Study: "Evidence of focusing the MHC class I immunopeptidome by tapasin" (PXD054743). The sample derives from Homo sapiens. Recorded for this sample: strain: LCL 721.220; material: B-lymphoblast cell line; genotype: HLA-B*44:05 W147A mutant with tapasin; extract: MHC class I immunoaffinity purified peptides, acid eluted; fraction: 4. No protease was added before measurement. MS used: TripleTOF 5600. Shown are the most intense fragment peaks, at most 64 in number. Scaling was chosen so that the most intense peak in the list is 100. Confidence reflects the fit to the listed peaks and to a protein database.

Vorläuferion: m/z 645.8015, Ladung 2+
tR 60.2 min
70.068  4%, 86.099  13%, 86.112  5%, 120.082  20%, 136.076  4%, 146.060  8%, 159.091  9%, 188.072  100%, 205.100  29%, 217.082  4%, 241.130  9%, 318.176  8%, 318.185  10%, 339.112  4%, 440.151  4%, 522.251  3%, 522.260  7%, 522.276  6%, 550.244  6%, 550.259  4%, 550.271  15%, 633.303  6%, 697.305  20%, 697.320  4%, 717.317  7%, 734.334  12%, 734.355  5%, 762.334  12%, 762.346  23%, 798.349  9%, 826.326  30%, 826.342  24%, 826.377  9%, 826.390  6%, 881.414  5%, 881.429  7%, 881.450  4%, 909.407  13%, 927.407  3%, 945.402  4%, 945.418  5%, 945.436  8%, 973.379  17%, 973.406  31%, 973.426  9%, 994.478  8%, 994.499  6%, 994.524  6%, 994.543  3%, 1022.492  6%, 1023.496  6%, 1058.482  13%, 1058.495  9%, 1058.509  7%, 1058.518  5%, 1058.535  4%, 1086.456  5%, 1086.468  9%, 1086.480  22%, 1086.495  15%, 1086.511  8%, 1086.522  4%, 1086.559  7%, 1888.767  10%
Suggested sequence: RETYM[Oxidation]EFLW
P(correct): 99%
Mods: oxidation on M5 | Molecular formula: C60H83N13O17S | Monoisotopic mass: 1289.5751 Da | Precursor mass error: +10.4 ppm | Intensity explained: 38% | Backbone bonds with an ion: 5 of 8 | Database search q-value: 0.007 | From protein: Kinetochore protein Nuf2 (NUF2, Q9BZD4)
Identified fragments:
86.099 → L/I immonium
120.082 → F immonium
136.076 → Y immonium
159.091 → W immonium
205.100 → y1
318.185 → y2
440.151 → internal-YM[Oxidation]E
522.276 → a4
550.259 → b4
633.303 → b5-CH4SO
697.305 → b5
762.346 → b6-CH4SO
798.349 → a6
826.342 → b6
909.407 → b7-CH4SO
945.418 → a7
973.406 → b7
1022.492 → b8-CH4SO
1023.496 → b8-CH4SO isotope
1058.495 → a8
1086.495 → b8